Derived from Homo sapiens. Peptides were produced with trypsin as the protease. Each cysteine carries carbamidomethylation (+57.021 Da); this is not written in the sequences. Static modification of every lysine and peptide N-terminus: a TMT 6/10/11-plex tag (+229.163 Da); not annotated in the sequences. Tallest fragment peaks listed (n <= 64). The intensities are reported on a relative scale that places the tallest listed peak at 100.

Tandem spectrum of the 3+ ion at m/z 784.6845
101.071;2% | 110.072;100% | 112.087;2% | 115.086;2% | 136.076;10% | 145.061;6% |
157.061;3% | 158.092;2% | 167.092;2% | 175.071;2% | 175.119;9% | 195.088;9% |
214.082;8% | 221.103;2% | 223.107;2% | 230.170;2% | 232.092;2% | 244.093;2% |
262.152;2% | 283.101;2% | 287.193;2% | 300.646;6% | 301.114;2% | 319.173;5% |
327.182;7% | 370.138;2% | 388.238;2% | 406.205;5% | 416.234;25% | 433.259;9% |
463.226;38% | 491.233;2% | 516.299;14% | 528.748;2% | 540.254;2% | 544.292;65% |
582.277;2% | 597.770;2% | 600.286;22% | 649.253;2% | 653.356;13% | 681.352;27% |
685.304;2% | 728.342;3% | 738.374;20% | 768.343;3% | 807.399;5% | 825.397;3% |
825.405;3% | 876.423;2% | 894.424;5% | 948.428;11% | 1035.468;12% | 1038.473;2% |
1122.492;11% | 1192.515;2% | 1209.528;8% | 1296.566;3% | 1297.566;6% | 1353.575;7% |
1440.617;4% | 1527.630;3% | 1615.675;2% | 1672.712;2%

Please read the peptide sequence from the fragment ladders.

From precursor m/z 784.6845 and charge 3+, the neutral mass comes to 2351.032 Da.

y-ion ladder, read starting at the C-terminus, from H2O plus a proton (19.018):
y1 175.119: +156.101 = R
y2 262.152: +87.033 = S
y3 319.173: +57.021 = G
y4 406.205: +87.032 = S
y5 463.226: +57.021 = G
y6 600.286: +137.060 = H
y7 728.342: +128.056 = Q
y9 948.428: +220.086 = a gap that could be G + Y
y10 1035.468: +87.040 = S
y11 1122.492: +87.024 = S
y12 1209.528: +87.036 = S
y13 1296.566: +87.038 = S
y14 1353.575: +57.009 = G
y15 1440.617: +87.042 = S
y16 1527.630: +87.013 = S
MH+ - last y ion: 824.41 = residues left unassigned

For the b series, read from the N-terminus and start from a proton (1.007):
b1 287.193: +286.186 = G with the terminal +229.16
b2 416.234: +129.041 = E
b3 544.292: +128.058 = Q
b4 681.352: +137.060 = H
b5 738.374: +57.022 = G
b6 825.405: +87.031 = S

Sequence with mass gaps: GEQHGSSSGSSSS{220.086}QHGSGSR.

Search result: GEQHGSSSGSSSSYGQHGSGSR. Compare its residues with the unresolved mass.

220.086 Da is YG, whose residues add up to 220.085.
Its calculated mass is 2351.033 Da, and the precursor gives 2351.032.

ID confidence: 99%
Fragment annotation: 101.071 [Imm-Q]; 110.072 [Imm-H]; 112.087 [Imm-R-17]; 136.076 [Imm-Y]; 145.061 [int. GS]; 157.061 [int. SS-18]; 158.092 [y1-17]; 167.092 [int. HG-28]; 175.071 [int. SS]; 175.119 [y1]; 195.088 [int. HG]; 214.082 [int. GSS-18]; 230.170 [tag ion]; 232.092 [int. GSS]; 262.152 [y2]; 287.193 [b1]; 300.646 [y6^2+]; 319.173 [y3]; 388.238 [a2]; 406.205 [y4]; 416.234 [b2]; 463.226 [y5]; 491.233 [b8-18^2+]; 516.299 [a3]; 528.748 [b9^2+]; 544.292 [b3]; 582.277 [y6-18]; 600.286 [y6]; 653.356 [a4]; 681.352 [b4]; 728.342 [y7]; 738.374 [b5]; 768.343 [y8-17]; 807.399 [b6-18]; 825.405 [b6]; 894.424 [b7-18]; 948.428 [y9]; 1035.468 [y10]; 1038.473 [b9-18]; 1122.492 [y11]; 1209.528 [y12]; 1296.566 [y13]; 1353.575 [y14]; 1440.617 [y15]; 1527.630 [y16]